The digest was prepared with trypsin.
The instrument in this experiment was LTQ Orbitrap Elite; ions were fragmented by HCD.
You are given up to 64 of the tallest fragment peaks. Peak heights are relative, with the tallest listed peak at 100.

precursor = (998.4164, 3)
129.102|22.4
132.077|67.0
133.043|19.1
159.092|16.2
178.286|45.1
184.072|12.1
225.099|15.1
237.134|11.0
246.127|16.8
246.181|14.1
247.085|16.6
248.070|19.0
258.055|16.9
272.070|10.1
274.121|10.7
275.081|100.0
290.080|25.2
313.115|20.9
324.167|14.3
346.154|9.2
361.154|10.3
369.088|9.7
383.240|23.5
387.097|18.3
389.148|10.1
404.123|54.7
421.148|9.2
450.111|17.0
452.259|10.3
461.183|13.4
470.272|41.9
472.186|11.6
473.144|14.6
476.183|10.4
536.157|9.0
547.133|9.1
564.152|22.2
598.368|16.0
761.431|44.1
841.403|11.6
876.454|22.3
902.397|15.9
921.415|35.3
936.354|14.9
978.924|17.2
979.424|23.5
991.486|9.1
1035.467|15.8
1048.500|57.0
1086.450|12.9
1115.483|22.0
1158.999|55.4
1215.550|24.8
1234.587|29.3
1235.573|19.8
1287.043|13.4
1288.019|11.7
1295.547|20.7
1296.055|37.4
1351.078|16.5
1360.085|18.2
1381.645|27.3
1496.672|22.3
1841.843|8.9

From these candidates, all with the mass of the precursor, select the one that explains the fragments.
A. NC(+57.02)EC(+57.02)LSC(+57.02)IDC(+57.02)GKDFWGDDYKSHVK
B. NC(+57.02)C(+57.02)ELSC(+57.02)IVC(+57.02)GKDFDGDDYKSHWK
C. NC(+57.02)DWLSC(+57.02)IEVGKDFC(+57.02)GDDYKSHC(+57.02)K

Best fit: A
Matched b and y ions per candidate: 24 for A, 8 for B and 2 for C.

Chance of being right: 99%
Annotation:
246.181 y2
383.240 y3
470.272 y4
598.368 y5
761.431 y6
876.454 y7
991.486 y8
1048.500 y9
1234.587 y10
1381.645 y11
1496.672 y12
841.403 y14 2+
1841.843 y15
921.415 y15 2+
978.924 y16 2+
1035.467 y17 2+
1115.483 y18 2+
1158.999 y19 2+
1215.550 y20 2+
1295.547 y21 2+
1360.085 y22 2+
275.081 b2
404.123 b3
564.152 b4
129.102 y1-H2O
452.259 y4-H2O
1287.043 y21-NH3 2+
1351.078 y22-H2O 2+
258.055 b2-NH3
387.097 b3-NH3
547.133 b4-NH3
247.085 a2
536.157 a4
225.099 internal-SH
237.134 internal-HV
246.127 internal-C(+57.02)L-CO
248.070 internal-SC(+57.02)
272.070 internal-C(+57.02)E-H2O
274.121 internal-C(+57.02)L
290.080 internal-C(+57.02)E
324.167 internal-SHV
346.154 internal-C(+57.02)GK
361.154 internal-C(+57.02)LS
389.148 internal-C(+57.02)ID
450.111 internal-C(+57.02)EC(+57.02)
461.183 internal-DC(+57.02)GK
476.183 internal-SC(+57.02)ID
133.043 Imm-C(cam)
159.092 Imm-W
979.424 y16 2+ isotope
1296.055 y21 2+ isotope